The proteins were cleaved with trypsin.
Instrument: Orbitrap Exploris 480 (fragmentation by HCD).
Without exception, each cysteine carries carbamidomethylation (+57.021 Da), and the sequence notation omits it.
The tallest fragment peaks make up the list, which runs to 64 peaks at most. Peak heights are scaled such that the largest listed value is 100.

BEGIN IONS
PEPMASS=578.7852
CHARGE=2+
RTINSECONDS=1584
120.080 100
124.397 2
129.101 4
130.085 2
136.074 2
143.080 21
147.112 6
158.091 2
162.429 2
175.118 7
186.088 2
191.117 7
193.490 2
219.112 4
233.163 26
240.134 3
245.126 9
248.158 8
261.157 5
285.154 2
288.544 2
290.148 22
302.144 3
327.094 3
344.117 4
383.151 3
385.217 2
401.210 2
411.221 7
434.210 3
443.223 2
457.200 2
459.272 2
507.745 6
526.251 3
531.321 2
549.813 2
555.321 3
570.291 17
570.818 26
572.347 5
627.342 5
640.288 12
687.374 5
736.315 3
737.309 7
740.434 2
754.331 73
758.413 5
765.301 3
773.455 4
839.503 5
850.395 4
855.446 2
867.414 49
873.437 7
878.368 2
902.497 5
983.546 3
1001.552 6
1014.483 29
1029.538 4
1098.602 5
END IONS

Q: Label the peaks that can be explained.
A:
ion	m/z
y1 +K	147.112
y2 +T	248.158
y3 +Y	411.221
y4 +D	526.251
y5 +N	640.288
y6 +N	754.331
y7 +L	867.414
y7²⁺	434.210
y8 +F	1014.483
y8²⁺	507.745
b2 +AA	143.080
b3 +F	290.148
y1-H2O	129.101
y1-NH3	130.085
y6-H2O	736.315
y6-NH3	737.309
y7-NH3	850.395
b4-H2O	385.217
internal AF-CO	191.117
internal AF	219.112
internal FL-CO	233.163
internal FL	261.157
internal NND	344.117
internal LNND	457.200
immonium F	120.080
immonium Y	136.074

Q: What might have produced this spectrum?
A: AAFLNNDYTK, probability 0.99
Probably co-isolated: QGVDADINGLR (2+, m/z 579.30): y1 175.118, b2 186.088, b3 285.154, y5 572.347, y6 687.374, y7 758.413, y8 873.437